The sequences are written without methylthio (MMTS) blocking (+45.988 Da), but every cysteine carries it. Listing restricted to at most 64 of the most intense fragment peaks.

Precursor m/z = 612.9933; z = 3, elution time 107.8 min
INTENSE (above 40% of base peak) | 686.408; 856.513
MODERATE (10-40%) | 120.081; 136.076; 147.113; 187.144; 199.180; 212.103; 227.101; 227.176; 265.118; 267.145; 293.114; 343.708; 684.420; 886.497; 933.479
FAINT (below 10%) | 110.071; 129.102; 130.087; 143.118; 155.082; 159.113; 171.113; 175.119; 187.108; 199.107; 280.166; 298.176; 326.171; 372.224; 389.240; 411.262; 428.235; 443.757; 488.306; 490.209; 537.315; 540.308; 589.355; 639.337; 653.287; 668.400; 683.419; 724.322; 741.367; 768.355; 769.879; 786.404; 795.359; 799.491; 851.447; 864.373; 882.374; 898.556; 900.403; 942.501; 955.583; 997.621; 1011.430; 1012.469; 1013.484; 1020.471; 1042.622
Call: GGPMFYAASVGLPTVLEK
How sure: very high, 99%
Formula: C85H133N19O24S
Precursor error: +4.8 ppm
Cleavages seen: 11 of 17
Precursor neutral mass: 1835.958 Da
Residues the ladder does not order: G1-P3, M4-F5, Y6-A8, L16-E17
Assigned peaks:
  120.081 imm. F
  129.102 y1-H2O
  130.087 y1-NH3
  136.076 imm. Y
  143.118 int(GL-CO)
  147.113 y1
  155.082 int(GP)
  159.113 int(SV-CO)
  171.113 int(GL)
  187.108 int(SV)
  199.107 int(PT)
  212.103 b3
  280.166 int(PTV-H2O)
  298.176 int(PTV)
  343.708 y6++
  389.240 y3
  411.262 int(LPTV)
  488.306 y4
  490.209 b5
  589.355 y5
  668.400 y6-H2O
  686.408 y6
  799.491 y7
  856.513 y8
  864.373 b9-H2O
  882.374 b9
  955.583 y9
  1020.471 b11-H2O
  1042.622 y10

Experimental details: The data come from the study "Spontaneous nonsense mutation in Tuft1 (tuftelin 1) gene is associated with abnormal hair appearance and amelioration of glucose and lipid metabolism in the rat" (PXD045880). The sample was sourced from Rattus norvegicus. The study asks how a spontaneous nonsense mutation in the Tuft1 gene, found in the BXH6 recombinant inbred rat strain, affects glucose and lipid metabolism. Liver proteomes of four wild-type and four Tuft1 mutant BXH6 rats were compared by label-free DDA proteomics. The sample: strain: BXH6 recombinant inbred; material: liver; genotype: Tuft1 nonsense mutant. The protease used was trypsin. Instrument: Orbitrap Exploris 480; fragmentation: HCD.